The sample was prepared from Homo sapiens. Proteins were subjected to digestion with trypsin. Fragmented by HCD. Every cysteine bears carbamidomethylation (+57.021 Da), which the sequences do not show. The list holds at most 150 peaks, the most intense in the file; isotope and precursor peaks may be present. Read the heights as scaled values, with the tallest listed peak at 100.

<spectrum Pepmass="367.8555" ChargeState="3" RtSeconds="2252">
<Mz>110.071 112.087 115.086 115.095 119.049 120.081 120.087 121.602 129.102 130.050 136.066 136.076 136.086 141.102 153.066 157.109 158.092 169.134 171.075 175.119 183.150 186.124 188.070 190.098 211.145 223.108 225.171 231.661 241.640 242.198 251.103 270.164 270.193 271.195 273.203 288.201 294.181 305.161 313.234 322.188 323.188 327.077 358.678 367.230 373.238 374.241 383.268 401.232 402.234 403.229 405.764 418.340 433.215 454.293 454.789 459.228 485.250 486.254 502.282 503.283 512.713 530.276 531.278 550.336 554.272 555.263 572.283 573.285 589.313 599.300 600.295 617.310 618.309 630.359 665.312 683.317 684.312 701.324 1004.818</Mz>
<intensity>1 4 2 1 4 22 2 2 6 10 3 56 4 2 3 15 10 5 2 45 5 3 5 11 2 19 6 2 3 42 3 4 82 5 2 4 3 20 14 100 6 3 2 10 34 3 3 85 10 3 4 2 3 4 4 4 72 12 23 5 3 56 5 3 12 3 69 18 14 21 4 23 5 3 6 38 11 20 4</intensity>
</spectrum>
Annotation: 175.119 = y1 +R; 322.188 = y2 +F; 485.250 = y3 +Y; 572.283 = y4 +S; 701.324 = y5 +E; 270.193 = b2 +RI; 401.232 = b3 +M; 530.276 = b4 +E; 617.310 = b5 +S; 157.109 = y1-H2O; 158.092 = y1-NH3; 305.161 = y2-NH3; 554.272 = y4-H2O; 683.317 = y5-H2O; 599.300 = b5-H2O; 242.198 = a2; 373.238 = a3; 502.282 = a4; 589.313 = a5; 223.108 = internal SY-CO; 251.103 = internal SY; 112.087 = imm R-NH3; 120.081 = imm F; 136.076 = imm Y; 271.195 = b2 iso1; 323.188 = y2 iso1; 374.241 = a3 iso1; 402.234 = b3 iso1; 486.254 = y3 iso1; 503.283 = a4 iso1; 531.278 = b4 iso1; 573.285 = y4 iso1; 618.309 = b5 iso1
Potential peptides:
1. RIMESYFR: very high, 99%
Molecular formula: C49H76N14O13S; Monoisotopic mass: 1100.5437 Da; Matched intensity: 83%; Source protein: Prolyl 3-hydroxylase 1 (P3H1, Q32P28); Order not fixed by the main ion series: R1-I2